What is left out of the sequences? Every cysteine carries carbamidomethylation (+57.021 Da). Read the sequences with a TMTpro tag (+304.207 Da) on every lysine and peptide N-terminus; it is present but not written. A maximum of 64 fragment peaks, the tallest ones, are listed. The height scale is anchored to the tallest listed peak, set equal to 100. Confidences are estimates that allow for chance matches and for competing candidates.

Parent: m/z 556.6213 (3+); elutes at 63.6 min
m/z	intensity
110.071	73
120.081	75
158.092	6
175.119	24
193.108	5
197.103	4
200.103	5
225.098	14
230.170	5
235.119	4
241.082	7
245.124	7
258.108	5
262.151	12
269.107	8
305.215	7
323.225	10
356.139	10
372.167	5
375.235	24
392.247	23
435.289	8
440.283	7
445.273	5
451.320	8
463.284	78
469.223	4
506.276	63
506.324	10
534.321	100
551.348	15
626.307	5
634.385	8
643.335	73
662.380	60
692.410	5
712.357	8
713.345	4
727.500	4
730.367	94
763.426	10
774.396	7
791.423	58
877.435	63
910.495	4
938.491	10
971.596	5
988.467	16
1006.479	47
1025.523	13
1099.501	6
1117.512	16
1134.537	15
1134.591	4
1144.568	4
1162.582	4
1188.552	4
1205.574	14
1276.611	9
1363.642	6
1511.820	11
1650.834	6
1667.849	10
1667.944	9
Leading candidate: SAAQEFSHMLSR (99%)
Elemental formula: C65[13C]7H115N19[15N]2O22S
Theoretical neutral mass: 1666.8422 Da
Bond coverage: 11 of 11
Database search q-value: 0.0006
Taxon: Rattus norvegicus
Precursor neutral mass: 1666.842 Da
Order not fixed by the main ion series: none
Assigned peaks:
* 534.32 = b3
* 730.37 = y6
* 463.28 = b2
* 120.08 = immonium F
* 643.34 = y5
* 110.07 = immonium H
* 506.28 = y4
* 877.44 = y7
* 662.38 = b4
* 791.42 = b5
* 1006.48 = y8
* 375.24 = y3
* 175.12 = y1
* 392.25 = b1
* 988.47 = y8-H2O
* 1117.51 = y9-NH3
* 1134.54 = y9
* 1205.57 = y10
* 225.10 = internal SH
* 1025.52 = b7
* 262.15 = y2
* 763.43 = a5
* 506.32 = a3
* 356.14 = internal SHM
* 1667.85 = precursor
* 938.49 = b6
* 1276.61 = y11
* 634.39 = a4
* 269.11 = internal HM
* 435.29 = a2
* 712.36 = y6-H2O
* 774.40 = b5-NH3
* 305.22 = intact tag
* 245.12 = y2-NH3
* 158.09 = y1-NH3
* 445.27 = b2-H2O
* 372.17 = internal FSH
* 626.31 = y5-NH3
* 258.11 = internal QE
* 200.10 = internal AQ
* 197.10 = internal SH-CO
* 1162.58 = b8
* 469.22 = internal SHML
* 713.35 = y6-NH3
* 910.50 = a6
* 1144.57 = b8-H2O
* 1134.59 = a8
* 1188.55 = y10-NH3

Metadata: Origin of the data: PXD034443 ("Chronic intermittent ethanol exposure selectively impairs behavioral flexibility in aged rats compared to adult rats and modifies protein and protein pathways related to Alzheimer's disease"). Organism of origin: Rattus norvegicus. The sample: material: hippocampus; time: young adult (8 weeks old at start); tmt mix: ethanol gavage and water gavage rats; fraction: 3. Protease for the digest: trypsin. Which instrument? Q Exactive HF.